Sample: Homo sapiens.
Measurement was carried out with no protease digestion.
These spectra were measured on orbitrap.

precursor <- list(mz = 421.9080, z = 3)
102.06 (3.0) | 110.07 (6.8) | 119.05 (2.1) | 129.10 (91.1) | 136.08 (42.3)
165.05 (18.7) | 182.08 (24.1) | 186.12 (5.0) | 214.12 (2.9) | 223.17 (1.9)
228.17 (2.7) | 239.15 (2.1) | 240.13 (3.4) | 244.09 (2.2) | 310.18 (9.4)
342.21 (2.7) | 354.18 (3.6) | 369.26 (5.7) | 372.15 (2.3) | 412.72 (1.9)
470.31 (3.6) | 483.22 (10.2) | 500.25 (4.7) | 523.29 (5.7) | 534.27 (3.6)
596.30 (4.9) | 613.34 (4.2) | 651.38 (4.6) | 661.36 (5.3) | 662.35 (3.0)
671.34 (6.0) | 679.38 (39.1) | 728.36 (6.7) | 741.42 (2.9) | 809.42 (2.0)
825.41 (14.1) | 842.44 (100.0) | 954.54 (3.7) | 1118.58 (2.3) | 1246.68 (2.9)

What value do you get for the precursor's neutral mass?
Taking the proton mass 1.00728 off the m/z and then multiplying by 3 gives 1262.702 Da.

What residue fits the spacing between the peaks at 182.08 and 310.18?
The spacing of 128.10 matches lysine (K), whose residue mass is 128.09.

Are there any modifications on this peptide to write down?
No.

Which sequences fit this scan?
KQNELKNVKY (very strong, 99%)

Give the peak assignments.
imm(E)	102.06
imm(Y)	136.08
y1	182.08
b2-18	239.15
b2-17	240.13
y2	310.18
internal KNV	342.21
b3-17	354.18
internal QNE	372.15
internal KNVK	470.31
b4-17	483.22
b4	500.25
y4	523.29
b5-17	596.30
b5	613.34
y5	651.38
b6	741.42
b8	954.54
y9-17	1118.58

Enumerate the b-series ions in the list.
b4, b5, b6 and b8.